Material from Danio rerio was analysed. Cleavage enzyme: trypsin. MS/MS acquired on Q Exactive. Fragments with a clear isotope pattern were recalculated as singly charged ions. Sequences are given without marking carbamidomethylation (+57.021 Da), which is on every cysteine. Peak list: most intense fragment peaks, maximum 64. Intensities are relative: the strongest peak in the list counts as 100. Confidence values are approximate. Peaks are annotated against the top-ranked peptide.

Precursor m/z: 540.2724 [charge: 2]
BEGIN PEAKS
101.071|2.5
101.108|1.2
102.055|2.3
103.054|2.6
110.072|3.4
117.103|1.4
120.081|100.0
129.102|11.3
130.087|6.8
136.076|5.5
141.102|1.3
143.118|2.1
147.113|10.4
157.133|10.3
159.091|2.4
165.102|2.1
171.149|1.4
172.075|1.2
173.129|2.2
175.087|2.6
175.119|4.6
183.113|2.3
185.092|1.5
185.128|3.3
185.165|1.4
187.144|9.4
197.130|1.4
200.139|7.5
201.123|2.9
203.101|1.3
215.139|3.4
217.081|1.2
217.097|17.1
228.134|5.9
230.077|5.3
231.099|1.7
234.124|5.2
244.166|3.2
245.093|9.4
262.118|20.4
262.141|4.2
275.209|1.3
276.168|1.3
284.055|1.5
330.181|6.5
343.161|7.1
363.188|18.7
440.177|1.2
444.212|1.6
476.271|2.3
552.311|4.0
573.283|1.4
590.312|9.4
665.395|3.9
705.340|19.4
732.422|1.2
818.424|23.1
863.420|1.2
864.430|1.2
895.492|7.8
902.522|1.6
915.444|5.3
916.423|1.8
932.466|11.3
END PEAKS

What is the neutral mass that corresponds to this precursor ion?
In daltons, 1078.530, from (m/z − 1.00728) × 2.

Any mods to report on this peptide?
No modifications to list.

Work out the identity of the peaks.
- y(1) +K, 147.11
- y(2) +D, 262.14
- y(3) +T, 363.19
- y(4) +I, 476.27
- y(5) +N, 590.31
- y(6) +D, 705.34
- y(7) +I, 818.42
- y(8) +N, 932.47
- b(2) +FN, 262.12
- y(1)-H2O, 129.10
- y(1)-NH3, 130.09
- y(5)-NH3, 573.28
- y(8)-NH3, 915.44
- b(2)-NH3, 245.09
- a(2), 234.12
- internal-IT-CO, 187.14
- internal-IT-H2O, 197.13
- internal-NI-CO, 200.14
- internal-IT, 215.14
- internal-TD, 217.08
- internal-NI, 228.13
- internal-DN, 230.08
- internal-NID, 343.16
- immonium K, 101.11
- immonium F, 120.08

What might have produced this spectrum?
FNIDNITDK, confident, 99%

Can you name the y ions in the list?
y1, y2, y3, y4, y5, y6, y7 and y8.

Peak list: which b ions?
b2.

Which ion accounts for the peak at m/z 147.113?
The peak at m/z 147.113 comes from y(1), that is, the last residue (K), charge 1+.

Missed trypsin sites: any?
Zero.